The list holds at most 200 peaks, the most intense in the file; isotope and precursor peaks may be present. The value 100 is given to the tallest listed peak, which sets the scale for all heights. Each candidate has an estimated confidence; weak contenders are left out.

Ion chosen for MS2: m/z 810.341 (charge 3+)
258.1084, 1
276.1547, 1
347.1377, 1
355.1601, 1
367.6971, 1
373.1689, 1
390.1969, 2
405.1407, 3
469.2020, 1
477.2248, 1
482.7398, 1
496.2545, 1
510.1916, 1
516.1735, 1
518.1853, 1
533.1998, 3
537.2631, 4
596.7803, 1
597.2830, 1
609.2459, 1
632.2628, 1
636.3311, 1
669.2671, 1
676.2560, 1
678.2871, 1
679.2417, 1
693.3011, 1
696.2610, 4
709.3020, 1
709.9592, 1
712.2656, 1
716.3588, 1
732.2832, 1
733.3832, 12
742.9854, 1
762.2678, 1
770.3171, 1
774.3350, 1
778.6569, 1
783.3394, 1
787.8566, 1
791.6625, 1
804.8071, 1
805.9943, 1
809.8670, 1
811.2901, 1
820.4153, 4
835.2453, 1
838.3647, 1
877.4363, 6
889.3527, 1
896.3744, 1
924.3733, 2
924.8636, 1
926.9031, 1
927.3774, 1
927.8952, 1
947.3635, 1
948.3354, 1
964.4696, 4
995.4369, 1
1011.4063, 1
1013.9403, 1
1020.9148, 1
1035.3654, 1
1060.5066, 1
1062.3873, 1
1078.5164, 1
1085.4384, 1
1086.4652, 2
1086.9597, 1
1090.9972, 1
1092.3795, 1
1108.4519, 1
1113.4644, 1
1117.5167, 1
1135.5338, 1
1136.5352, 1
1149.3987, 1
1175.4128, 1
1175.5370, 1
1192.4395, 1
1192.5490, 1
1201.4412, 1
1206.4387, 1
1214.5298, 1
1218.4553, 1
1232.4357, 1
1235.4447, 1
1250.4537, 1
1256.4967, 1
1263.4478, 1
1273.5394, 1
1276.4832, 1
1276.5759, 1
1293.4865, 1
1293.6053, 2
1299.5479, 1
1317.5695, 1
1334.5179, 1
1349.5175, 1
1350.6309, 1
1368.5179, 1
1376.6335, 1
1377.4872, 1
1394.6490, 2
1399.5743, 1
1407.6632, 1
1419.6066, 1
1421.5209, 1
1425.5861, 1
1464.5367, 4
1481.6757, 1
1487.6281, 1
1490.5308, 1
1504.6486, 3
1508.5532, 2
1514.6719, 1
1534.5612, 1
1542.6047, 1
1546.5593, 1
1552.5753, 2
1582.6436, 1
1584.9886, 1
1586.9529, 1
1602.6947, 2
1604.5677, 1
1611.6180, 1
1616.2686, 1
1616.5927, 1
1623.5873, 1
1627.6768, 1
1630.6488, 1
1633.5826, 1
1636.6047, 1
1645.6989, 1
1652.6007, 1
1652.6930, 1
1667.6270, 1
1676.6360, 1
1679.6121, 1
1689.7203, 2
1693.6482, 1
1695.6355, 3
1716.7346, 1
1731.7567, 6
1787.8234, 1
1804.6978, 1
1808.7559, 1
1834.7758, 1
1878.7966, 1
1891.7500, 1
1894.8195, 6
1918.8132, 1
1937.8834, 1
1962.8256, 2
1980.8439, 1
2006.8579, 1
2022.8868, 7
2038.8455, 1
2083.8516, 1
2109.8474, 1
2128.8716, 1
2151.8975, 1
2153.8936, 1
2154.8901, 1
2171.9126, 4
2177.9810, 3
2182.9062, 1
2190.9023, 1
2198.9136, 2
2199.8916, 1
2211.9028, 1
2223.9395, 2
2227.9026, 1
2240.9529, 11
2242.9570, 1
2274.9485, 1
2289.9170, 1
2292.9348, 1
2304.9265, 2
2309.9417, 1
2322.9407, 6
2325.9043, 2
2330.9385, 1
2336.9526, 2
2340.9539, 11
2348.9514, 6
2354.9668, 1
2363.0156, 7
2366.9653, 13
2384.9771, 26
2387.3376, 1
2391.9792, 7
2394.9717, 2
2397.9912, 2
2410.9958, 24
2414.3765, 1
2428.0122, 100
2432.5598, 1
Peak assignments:
y6 733.3832
y8 877.4363
y9 964.4696
y4 537.2631
y20 2171.9126
b6 696.2610
y7 820.4153
b4 405.1407
b5 533.1998
b15 1552.5753
y14 1394.6490
y13 1293.6053
y3 390.1969
y20++ 1086.4652
b8 948.3354
b3 258.1084
y12 1192.5490
y22-NH3 2354.9668
y13-NH3 1276.5759
b21 2153.8936
y10 1078.5164
y18-H2O 1878.7966
y15 1481.6757
y5 636.3311
y12-NH3 1175.5370
b7 835.2453
y17-NH3 1716.7346
y19-H2O 2006.8579
b9 1035.3654
b6-CH4SO 632.2628
b21 M+1 2154.8901
y11 1135.5338
y3-NH3 373.1689
y12++ M+1 597.2830
y21 2242.9570
b17-NH3 1679.6121
y12++ 596.7803
b12-H2O 1276.4832
b15-H2O 1534.5612
y14-H2O 1376.6335
b6-NH3 679.2417
y11-H2O 1117.5167
y20++ M+1 1086.9597
b5-NH3 516.1735
y21-NH3++ 1113.4644
y10-H2O 1060.5066
y11 M+1 1136.5352
y6-NH3 716.3588
b5-CH4SO 469.2020
y9++ 482.7398
y2 276.1547
Putative peptide: GEAM(+15.99)QYDLSTTGGNSGSPVFNEK, carrying an aluminium ion in place of three protons (+23.958 Da) at an undetermined site
Probability correct: 90%
Could also be: -
Measured neutral mass: 2428.001 Da

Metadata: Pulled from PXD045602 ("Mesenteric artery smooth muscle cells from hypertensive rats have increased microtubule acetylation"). Taxon: Rattus norvegicus. Sample details: material: mesenteric artery; extract: anti-acetylated tubulin immunoprecipitation, trypsin and Glu-C digest. The enzyme used for digestion was trypsin. These spectra were measured on timsTOF Pro. Fragment m/z values are singly charged equivalents where a charge could be assigned, and as recorded otherwise.